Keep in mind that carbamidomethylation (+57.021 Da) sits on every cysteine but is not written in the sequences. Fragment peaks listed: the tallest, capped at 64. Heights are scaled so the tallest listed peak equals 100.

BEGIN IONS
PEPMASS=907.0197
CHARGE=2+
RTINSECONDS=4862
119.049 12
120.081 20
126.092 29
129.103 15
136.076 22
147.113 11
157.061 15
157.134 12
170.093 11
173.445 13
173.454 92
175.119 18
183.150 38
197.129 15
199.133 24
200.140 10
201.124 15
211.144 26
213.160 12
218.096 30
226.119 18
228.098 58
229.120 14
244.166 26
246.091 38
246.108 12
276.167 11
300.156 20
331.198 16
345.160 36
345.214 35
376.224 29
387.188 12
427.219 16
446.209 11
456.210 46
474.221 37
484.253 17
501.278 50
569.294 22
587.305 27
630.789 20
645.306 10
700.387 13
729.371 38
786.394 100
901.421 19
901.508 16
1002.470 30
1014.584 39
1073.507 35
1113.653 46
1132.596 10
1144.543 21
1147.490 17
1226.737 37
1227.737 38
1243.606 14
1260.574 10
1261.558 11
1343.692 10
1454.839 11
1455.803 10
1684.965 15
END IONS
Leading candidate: SSAIDIIVIDSVAALTPK [0.75]; SSAIDILVIDSVAALTPK [0.25]
Observed mass: 1812.025 Da
Ions assigned for the leading candidate: 147.113 (y1+) | 244.166 (y2+) | 345.214 (y3+) | 901.508 (y9+) | 1014.584 (y10+) | 1113.653 (y11+) | 1226.737 (y12+) | 1454.839 (y14+) | 246.108 (b3+) | 474.221 (b5+) | 587.305 (b6+) | 700.387 (b7+) | 129.103 (y1-H2O+) | 157.061 (b2-H2O+) | 228.098 (b3-H2O+) | 456.210 (b5-H2O+) | 569.294 (b6-H2O+) | 300.156 (int AID) | 387.188 (int SAID) | 1227.737 (y12+ 13C)
Another precursor seems to contribute: NMVTGAAQMDGAIIVVAATDGPMPQTR, 3+, precursor 905.78. Ions: 175.119 (y1+) | 246.091 (b2+) | 276.167 (y2+) | 345.160 (b3+) | 446.209 (b4+) | 501.278 (y4+) | 645.306 (b7+) | 729.371 (y6+) | 786.394 (y7+) | 901.421 (y8+) | 1002.470 (y9+) | 1073.507 (y10+) | 1144.543 (y11+) | 1147.490 (b12+) | 1243.606 (y12+) | 1260.574 (b13+)

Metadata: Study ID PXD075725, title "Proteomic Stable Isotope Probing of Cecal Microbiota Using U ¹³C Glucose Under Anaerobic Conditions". Sample details: organism: mouse cecal microbiota; treatment: 100% U-13C glucose labelling; medium: deoxygenated M9 medium with 0.3 g/L sodium thioglycolate; setting: anaerobic incubation. The digesting enzyme was trypsin. Spectra were recorded on Orbitrap Fusion Lumos using HCD fragmentation.